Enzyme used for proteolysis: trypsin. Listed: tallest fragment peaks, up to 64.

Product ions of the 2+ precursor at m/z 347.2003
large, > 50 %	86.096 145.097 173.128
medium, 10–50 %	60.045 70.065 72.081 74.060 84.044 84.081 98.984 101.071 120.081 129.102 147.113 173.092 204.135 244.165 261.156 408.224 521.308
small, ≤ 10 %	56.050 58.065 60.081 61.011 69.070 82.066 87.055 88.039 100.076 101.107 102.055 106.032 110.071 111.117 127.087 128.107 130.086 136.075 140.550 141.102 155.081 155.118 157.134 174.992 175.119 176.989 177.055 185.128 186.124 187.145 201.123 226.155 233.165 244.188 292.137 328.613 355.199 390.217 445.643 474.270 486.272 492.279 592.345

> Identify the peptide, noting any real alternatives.
* TALFGGK (99%)

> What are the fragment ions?
immonium L/I 86.096, a2 145.097, a1 74.060, y3 261.156, immonium K-NH3 84.081, y1-H2O 129.102, b2 173.092, y4 408.224, y5 521.308, immonium F 120.081, y1 147.113, y2 204.135, y1-NH3 130.086, y6 592.345, y2-H2O 186.124, internal AL-CO 157.134, immonium K 101.107, internal AL 185.128, b2-H2O 155.081